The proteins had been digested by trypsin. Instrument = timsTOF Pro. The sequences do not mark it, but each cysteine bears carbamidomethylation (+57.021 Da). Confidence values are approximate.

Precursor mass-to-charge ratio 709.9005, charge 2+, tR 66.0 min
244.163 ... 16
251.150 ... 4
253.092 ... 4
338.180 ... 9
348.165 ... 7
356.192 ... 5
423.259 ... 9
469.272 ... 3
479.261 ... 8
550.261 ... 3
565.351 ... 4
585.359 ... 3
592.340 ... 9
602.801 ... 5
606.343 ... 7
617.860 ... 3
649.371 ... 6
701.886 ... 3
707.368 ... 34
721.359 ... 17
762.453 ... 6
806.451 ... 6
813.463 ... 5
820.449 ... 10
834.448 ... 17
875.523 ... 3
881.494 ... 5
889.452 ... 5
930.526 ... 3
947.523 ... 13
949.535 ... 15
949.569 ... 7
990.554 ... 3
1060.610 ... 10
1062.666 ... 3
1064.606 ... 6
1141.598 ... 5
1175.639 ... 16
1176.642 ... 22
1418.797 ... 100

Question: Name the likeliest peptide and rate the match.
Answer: GQGLLHDLILDPK [0.99]

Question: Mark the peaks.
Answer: 244.163 y(2) | 585.359 y(5) | 813.463 y(7) | 356.192 b(4) | 469.272 b(5) | 606.343 b(6) | 721.359 b(7) | 834.448 b(8) | 947.523 b(9) | 1060.610 b(10) | 1175.639 b(11) | 338.180 b(4)-H2O | 806.451 a(8) | 1418.797 precursor | 479.261 LLHD internal | 1176.642 b(11) iso1